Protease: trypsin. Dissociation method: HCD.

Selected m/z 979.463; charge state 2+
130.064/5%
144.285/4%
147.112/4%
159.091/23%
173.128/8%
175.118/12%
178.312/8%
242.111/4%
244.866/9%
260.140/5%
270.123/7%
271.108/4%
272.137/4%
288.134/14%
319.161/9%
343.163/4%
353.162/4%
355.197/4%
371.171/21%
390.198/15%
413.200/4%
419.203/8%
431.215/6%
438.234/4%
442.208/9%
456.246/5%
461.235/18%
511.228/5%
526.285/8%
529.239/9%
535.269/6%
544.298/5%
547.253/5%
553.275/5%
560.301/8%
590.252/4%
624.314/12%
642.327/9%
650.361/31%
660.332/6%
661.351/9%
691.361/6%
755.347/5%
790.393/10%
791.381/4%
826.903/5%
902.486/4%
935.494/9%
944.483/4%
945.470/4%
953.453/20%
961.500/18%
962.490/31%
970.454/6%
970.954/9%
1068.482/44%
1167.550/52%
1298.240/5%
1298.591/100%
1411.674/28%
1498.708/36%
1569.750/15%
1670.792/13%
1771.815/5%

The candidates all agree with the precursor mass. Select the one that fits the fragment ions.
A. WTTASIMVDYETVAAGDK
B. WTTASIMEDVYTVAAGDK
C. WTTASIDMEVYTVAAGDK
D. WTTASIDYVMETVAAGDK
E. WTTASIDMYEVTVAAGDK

Candidate A, WTTASIMVDYETVAAGDK. b and y ions matched in the spectrum: 19 for A, 17 for B, 15 for C, 16 for D and 15 for E.

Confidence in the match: 0.99
Peak assignments: 147.112 y1 | 159.091 imm W | 260.140 a2 | 270.123 b2-H2O | 288.134 b2 | 319.161 y3 | 371.171 b3-H2O | 390.198 y4 | 442.208 b4-H2O | 461.235 y5 | 529.239 b5-H2O | 547.253 b5 | 560.301 y6 | 642.327 b6-H2O | 660.332 b6 | 661.351 y7 | 790.393 y8 | 791.381 b7 | 953.453 y9 | 970.454 parent-H2O^2 | 970.954 parent-NH3^2 | 1068.482 y10 | 1167.550 y11 | 1298.591 y12 | 1411.674 y13 | 1498.708 y14 | 1569.750 y15 | 1670.792 y16